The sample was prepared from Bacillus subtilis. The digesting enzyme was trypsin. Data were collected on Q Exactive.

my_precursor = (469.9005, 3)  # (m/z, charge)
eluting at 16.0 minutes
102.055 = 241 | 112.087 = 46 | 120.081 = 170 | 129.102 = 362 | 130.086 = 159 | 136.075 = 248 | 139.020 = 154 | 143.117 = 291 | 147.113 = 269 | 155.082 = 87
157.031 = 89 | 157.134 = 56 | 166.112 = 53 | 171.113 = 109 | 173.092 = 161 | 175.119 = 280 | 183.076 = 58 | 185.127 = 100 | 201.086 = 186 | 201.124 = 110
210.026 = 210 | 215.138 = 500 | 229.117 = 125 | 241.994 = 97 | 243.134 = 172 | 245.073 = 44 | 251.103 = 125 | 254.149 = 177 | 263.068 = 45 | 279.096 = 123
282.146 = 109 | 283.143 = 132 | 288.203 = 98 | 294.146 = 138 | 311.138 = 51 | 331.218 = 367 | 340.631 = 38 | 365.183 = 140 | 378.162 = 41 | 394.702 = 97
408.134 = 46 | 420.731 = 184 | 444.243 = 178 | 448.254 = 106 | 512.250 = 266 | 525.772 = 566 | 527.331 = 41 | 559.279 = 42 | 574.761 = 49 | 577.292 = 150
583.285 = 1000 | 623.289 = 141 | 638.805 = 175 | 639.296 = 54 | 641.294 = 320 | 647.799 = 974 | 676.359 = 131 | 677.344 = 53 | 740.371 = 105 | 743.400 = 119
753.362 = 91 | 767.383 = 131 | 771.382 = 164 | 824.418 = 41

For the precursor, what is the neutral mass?
The neutral mass is 1406.680 Da, from (m/z − 1.00728) × 3.

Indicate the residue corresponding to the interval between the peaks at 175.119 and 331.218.
They sit 156.099 apart, and that matches arginine (R) (residue mass 156.101).

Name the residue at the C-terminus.
Arginine, symbol R.

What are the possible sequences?
IEDYVVENDRR - 99%

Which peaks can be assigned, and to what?
y1 175.12; y2 331.22; y2(2+) 166.11; y6(2+) 394.70; y7(2+) 444.24; y8(2+) 525.77; y9(2+) 583.29; y10(2+) 647.80; b2 243.13; y6-NH3 771.38; y9-NH3(2+) 574.76; y10-H2O(2+) 638.81; y10-NH3(2+) 639.30; a2 215.14; internal VE-CO 201.12; internal VE 229.12; internal DY-CO 251.10; internal DY 279.10; internal DYV 378.16; E immonium 102.06; R-NH3 immonium 112.09; Y immonium 136.08

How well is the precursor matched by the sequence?
m/z calculated: 469.9003. Resulting error: +0.5 ppm.